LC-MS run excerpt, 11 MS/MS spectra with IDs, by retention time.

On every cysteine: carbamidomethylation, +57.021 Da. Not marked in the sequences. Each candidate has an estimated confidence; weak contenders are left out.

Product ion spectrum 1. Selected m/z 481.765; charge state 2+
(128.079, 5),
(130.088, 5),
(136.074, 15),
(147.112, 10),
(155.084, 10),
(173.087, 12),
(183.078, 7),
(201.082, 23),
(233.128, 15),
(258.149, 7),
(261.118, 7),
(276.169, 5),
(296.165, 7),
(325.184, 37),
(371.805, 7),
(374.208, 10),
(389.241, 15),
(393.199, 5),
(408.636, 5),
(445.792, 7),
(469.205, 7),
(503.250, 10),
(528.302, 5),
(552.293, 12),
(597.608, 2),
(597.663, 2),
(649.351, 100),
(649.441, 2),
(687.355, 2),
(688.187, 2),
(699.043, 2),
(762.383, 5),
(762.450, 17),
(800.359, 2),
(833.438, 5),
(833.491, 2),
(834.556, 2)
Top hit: EALPYLEK - 0.99
Peaks accounted for: 649.351 = y5, 325.184 = y5^2+, 201.082 = b2, 762.450 = y6, 389.241 = y3, 136.074 = imm Y, 233.128 = internal PY-28, 552.293 = y4, 173.087 = a2, 503.250 = internal PYLE, 147.112 = y1, 374.208 = internal LPY, 183.078 = b2-18, 258.149 = y2-18, 261.118 = internal PY, 296.165 = b3-18, 130.088 = y1-17, 393.199 = b4-18, 833.491 = y7, 687.355 = b6

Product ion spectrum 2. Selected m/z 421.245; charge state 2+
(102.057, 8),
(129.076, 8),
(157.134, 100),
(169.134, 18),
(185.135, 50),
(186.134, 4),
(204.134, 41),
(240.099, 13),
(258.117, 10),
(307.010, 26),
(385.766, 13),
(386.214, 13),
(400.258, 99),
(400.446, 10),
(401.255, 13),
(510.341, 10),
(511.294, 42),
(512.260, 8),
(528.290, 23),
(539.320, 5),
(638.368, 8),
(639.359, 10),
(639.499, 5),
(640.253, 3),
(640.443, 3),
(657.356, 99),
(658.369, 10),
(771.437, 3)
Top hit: ALEQPVGK - 0.90
Peaks accounted for: 157.134 = a2, 400.258 = y4, 657.356 = y6, 185.135 = b2, 511.294 = y5-17, 204.134 = y2, 401.255 = y4 isotope, 639.359 = y6-18, 658.369 = y6 isotope, 102.057 = imm E, 638.368 = b6

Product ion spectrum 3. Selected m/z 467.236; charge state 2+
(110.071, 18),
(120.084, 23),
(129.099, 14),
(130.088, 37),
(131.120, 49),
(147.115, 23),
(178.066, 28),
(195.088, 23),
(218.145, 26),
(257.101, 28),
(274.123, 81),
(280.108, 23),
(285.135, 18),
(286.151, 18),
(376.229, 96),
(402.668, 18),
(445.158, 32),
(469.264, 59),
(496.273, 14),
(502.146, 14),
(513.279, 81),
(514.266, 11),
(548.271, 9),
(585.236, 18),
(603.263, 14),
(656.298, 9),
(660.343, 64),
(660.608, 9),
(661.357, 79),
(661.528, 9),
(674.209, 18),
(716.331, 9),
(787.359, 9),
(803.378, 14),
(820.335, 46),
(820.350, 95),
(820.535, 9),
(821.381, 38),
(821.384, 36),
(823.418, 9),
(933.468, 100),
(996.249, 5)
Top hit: ICFHGTAK - 0.99
Peaks accounted for: 933.468 = parent, 376.229 = y4, 820.350 = y7, 513.279 = y5, 274.123 = b2, 660.343 = y6, 130.088 = y1-17, 218.145 = y2, 147.115 = y1, 195.088 = internal HG, 110.071 = imm H, 285.135 = internal FH, 803.378 = y7-17, 716.331 = b6, 787.359 = b7

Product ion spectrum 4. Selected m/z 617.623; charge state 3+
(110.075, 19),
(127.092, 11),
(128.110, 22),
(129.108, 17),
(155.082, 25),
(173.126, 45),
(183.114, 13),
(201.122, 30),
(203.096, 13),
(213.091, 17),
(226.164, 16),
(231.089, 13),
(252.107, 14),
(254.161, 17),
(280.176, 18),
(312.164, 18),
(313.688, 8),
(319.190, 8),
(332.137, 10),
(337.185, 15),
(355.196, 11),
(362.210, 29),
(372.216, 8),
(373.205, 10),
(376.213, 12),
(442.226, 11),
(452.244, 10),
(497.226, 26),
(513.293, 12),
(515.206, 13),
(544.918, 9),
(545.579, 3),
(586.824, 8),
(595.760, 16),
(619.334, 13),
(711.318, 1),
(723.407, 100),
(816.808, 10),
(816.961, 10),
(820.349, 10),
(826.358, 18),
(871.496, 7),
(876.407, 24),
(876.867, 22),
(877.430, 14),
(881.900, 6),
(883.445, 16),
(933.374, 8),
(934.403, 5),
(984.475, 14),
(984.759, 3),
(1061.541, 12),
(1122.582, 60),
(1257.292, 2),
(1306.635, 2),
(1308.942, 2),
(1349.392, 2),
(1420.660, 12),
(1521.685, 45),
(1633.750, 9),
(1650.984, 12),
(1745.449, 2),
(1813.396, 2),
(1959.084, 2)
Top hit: VTETDDEKICFHGTAK - 0.99
Peaks accounted for: 1521.685 = y13, 173.126 = a2, 201.122 = b2, 876.407 = y15^2+, 312.164 = b3-18, 183.114 = b2-18, 1061.541 = y9, 1420.660 = y12, 513.293 = y5, 376.213 = y4, 332.137 = internal TET, 820.349 = y7, 1633.750 = b14, 319.190 = y3

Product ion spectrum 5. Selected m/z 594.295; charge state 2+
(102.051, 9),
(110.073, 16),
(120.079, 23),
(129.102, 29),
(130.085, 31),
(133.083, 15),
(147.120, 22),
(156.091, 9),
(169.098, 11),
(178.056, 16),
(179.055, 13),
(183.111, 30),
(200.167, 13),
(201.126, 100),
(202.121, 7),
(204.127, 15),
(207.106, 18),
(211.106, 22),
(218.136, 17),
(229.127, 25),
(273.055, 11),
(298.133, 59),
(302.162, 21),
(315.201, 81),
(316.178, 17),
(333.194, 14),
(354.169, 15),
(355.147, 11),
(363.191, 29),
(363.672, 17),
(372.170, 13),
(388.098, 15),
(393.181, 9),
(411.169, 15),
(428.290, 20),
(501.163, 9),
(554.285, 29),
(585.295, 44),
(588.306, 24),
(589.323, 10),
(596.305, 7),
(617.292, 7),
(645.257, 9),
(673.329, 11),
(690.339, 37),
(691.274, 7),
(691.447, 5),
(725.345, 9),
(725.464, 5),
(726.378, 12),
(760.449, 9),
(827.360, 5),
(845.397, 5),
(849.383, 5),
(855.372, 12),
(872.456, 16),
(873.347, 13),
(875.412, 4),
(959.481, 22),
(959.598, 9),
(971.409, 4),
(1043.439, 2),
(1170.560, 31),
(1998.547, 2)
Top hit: EVSFHCLPAK - 0.99
Peaks accounted for: 201.126 = a2, 315.201 = y3, 298.133 = b3-18, 585.295 = parent-18^2+, 130.085 = y1-17, 129.102 = y1-18, 363.191 = y6^2+, 229.127 = b2, 588.306 = y5, 120.079 = imm F, 959.481 = y8, 211.106 = b2-18, 428.290 = y4, 110.073 = imm H, 872.456 = y7, 372.170 = internal SFH, 855.372 = b7-18, 169.098 = internal PA, 102.051 = a1

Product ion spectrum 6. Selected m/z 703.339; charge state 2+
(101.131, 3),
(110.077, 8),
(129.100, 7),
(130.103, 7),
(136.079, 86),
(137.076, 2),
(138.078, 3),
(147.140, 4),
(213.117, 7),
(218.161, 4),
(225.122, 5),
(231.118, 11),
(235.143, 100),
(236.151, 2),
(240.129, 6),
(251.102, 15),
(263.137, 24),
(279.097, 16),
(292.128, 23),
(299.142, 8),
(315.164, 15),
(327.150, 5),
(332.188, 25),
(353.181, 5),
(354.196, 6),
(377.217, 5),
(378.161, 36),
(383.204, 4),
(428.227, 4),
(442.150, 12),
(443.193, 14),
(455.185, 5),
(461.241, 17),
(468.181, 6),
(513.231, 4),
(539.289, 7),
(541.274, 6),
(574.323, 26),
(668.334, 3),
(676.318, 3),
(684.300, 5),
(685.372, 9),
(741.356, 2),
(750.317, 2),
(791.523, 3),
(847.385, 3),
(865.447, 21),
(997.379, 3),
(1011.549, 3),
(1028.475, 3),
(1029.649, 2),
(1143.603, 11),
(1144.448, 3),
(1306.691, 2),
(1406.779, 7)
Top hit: VYDYYQLENAK - 0.99
Peaks accounted for: 235.143 = a2, 378.161 = b3, 574.323 = y5, 332.188 = y3, 263.137 = b2, 292.128 = internal YQ, 865.447 = y7, 461.241 = y4, 279.097 = internal YD, 315.164 = y3-17, 251.102 = internal YD-28, 685.372 = y6-17, 129.100 = y1-18, 455.185 = internal YYQ, 1028.475 = y8, 236.151 = a2 isotope

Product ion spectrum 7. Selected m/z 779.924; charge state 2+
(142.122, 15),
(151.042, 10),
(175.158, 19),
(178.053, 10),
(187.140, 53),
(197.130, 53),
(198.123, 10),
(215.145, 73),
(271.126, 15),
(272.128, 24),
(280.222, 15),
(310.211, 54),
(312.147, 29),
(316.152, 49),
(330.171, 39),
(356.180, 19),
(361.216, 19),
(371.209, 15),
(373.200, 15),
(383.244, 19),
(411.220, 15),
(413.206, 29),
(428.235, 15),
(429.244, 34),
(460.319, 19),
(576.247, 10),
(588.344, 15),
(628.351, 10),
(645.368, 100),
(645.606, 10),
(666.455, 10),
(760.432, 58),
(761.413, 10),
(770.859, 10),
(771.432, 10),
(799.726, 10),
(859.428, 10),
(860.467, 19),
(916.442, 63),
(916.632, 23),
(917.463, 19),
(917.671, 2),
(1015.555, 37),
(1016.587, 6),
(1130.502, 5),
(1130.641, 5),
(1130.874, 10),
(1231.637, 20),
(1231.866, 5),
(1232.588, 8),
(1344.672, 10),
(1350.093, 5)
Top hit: LTLTDVGVDGQVSVR - 0.90
Peaks accounted for: 645.368 = y6, 215.145 = b2, 310.211 = b3-18, 187.140 = a2, 197.130 = b2-18, 316.152 = internal TDV, 330.171 = internal LTD, 1015.555 = y10, 272.128 = internal DVG, 1231.637 = y12, 361.216 = y3, 588.344 = y5, 628.351 = y6-17, 771.432 = parent-17^2+, 1344.672 = y13

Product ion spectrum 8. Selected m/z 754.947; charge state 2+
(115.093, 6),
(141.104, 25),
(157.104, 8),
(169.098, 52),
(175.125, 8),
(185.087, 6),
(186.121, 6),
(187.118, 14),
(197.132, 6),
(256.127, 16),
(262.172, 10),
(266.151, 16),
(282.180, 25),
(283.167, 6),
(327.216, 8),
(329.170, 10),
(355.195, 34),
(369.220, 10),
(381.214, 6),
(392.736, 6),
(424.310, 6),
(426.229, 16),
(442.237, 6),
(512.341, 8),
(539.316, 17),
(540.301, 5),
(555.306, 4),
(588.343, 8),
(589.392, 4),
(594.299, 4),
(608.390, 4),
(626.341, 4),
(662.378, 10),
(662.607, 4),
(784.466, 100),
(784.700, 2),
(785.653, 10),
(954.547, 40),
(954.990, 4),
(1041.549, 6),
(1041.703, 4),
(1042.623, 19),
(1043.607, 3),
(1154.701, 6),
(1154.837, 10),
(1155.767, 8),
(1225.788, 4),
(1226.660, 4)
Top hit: VSPAISGLPVVQVSR - 0.90
Peaks accounted for: 784.466 = y7, 169.098 = b2-18, 954.547 = y9, 355.195 = b4, 282.180 = internal PAI, 539.316 = internal PAISGL, 256.127 = internal SPA, 266.151 = b3-18, 426.229 = internal PAISG, 175.125 = y1, 588.343 = y5, 197.132 = internal PV, 392.736 = y7^2+, 1154.701 = y11, 555.306 = b6

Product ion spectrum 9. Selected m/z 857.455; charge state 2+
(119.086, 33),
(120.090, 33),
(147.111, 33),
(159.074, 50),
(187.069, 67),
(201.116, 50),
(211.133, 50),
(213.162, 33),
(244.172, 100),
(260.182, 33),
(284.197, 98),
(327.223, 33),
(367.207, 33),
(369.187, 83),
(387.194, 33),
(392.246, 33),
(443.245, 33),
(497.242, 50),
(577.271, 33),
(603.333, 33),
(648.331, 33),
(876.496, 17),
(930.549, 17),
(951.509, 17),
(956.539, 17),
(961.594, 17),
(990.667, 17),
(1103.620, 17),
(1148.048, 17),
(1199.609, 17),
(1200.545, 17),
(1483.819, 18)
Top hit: DAVTQPLLVEAEGFPK - 0.90
Peaks accounted for: 244.172 = y2, 369.187 = b4-18, 187.069 = b2, 159.074 = a2, 497.242 = b5-18, 147.111 = y1, 387.194 = b4, 648.331 = y6

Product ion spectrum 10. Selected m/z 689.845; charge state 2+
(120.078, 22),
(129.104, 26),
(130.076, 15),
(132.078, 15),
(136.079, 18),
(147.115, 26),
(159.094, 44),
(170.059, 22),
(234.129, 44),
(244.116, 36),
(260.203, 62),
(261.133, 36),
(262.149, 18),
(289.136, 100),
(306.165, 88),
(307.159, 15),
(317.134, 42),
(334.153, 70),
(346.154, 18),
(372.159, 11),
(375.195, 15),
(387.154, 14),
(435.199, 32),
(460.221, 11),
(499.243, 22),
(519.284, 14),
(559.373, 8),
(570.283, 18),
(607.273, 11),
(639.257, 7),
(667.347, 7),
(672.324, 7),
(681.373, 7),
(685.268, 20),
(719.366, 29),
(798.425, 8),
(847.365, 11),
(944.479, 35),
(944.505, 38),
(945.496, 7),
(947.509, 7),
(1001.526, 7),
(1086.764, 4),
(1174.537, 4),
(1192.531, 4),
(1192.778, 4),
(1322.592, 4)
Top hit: WFTPQCLADLK - 0.99
Peaks accounted for: 306.165 = a2, 334.153 = b2, 260.203 = y2, 159.094 = imm W, 944.479 = y8, 435.199 = b3, 719.366 = y6, 129.104 = y1-18, 147.115 = y1, 120.078 = imm F, 945.496 = y8 isotope

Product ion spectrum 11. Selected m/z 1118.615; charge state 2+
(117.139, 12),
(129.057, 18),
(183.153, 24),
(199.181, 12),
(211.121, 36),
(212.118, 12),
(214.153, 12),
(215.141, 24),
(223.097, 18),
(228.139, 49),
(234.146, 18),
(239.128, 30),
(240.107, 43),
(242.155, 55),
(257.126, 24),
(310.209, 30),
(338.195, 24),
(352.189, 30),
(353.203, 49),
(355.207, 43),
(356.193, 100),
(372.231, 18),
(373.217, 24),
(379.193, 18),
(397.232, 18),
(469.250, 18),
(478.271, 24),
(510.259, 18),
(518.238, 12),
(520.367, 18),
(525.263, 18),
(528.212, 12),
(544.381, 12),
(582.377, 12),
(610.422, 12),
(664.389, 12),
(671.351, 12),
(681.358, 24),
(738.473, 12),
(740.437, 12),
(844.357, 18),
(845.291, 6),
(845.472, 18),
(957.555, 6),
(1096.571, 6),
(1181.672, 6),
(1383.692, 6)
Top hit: VQQLLSALTEPLVYGVQYSK - 0.90
Peaks accounted for: 356.193 = b3, 228.139 = b2, 310.209 = internal PLV, 338.195 = b3-18, 681.358 = y6, 234.146 = y2, 379.193 = y3-18, 525.263 = y4, 582.377 = b5, 740.437 = b7, 1383.692 = y12

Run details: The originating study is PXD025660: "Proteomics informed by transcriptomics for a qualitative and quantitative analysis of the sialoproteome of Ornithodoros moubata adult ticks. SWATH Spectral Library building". Organism of origin: Ornithodoros moubata. The study characterises the saliva proteome of adult female and male Ornithodoros moubata soft ticks to find candidate antigens for anti-tick vaccines. Three biological replicate saliva pools per sex were analysed by DDA LC-MS/MS and SWATH-MS, with a pooled sample used to build the SWATH spectral library. This dataset holds the library-building run. Conditions of this sample: material: saliva; time: adult, newly moulted, 4 months old; treatment: pilocarpine-stimulated salivation. Peptides were generated by digestion with trypsin. The mass spectrometer used for acquisition was TripleTOF 6600.